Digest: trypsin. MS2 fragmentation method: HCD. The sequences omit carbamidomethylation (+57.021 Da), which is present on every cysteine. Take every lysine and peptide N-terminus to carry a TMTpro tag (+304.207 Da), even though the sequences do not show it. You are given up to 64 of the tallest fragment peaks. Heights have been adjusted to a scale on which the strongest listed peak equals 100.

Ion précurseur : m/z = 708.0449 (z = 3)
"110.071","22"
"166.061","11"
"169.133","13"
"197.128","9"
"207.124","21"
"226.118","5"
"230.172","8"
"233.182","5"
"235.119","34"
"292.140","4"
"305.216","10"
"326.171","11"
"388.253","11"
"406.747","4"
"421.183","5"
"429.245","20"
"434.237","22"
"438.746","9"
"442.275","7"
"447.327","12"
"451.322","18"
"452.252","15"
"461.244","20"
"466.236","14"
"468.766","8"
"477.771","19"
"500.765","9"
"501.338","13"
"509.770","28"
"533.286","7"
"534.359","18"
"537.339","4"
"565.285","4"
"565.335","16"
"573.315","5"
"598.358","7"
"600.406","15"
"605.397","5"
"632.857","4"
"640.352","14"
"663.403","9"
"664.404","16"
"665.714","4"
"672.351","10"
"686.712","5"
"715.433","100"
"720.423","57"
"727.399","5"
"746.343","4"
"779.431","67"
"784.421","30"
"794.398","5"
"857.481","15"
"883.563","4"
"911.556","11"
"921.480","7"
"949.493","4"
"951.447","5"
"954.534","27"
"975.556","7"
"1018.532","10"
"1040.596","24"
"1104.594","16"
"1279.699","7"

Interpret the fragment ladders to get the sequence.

Charge 3+ and m/z 708.0449 put the neutral mass of the precursor at 2121.113 Da.

y series, C-terminal residue first, counted from water plus a proton (19.018):
y1 451.322: +432.304 = K(+304.21)
y2 598.358: +147.036 = M(+15.99)
y3 727.399: +129.041 = E
y4 784.421: +57.022 = G
y5 921.480: +137.059 = H
y6 1018.532: +97.052 = P
End of the y ladder to MH+: 1103.59 = an unresolved gap

For the b series, read from the N-terminus and start from a proton (1.007):
b1 452.252: +451.245 = M(+15.99) with the terminal +304.21
b2 565.335: +113.083 = L/I
b3 664.404: +99.069 = V
b4 779.431: +115.027 = D
b6 975.556: +196.125 = a gap consistent with P + V
b7 1104.594: +129.038 = E

From these steps alone: M[+15.9949]LVD<196.125>EPHGEM[+15.9949]K. Read L as L or I.

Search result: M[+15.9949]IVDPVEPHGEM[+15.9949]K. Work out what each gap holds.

PV accounts for the 196.125 gap (calc. 196.121).
Peptide mass: 2121.110 Da (calculated).

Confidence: very high, 99%
Explained peaks: 110.07 is H immonium | 292.14 is int PHG | 305.22 is intact tag | 326.17 is int PVE | 421.18 is int EPHG | 429.25 is y5-CH4SO++ | 451.32 is y1 | 452.25 is b1 | 461.24 is y5++ | 477.77 is y6-CH4SO++ | 500.77 is y6-H2O++ | 501.34 is b2-CH4SO | 509.77 is y6++ | 534.36 is y2-CH4SO | 537.34 is a2 | 565.29 is y7-H2O++ | 565.34 is b2 | 598.36 is y2 | 600.41 is b3-CH4SO | 640.35 is y9-CH4SO++ | 663.40 is y3-CH4SO | 664.40 is b3 | 672.35 is y9++ | 686.71 is precursor-CH4SO+++ | 715.43 is b4-CH4SO | 720.42 is y4-CH4SO | 727.40 is y3 | 779.43 is b4 | 784.42 is y4 | 857.48 is y5-CH4SO | 911.56 is b6-CH4SO | 921.48 is y5 | 954.53 is y6-CH4SO | 975.56 is b6 | 1018.53 is y6 | 1040.60 is b7-CH4SO | 1104.59 is b7 | 1279.70 is y9-CH4SO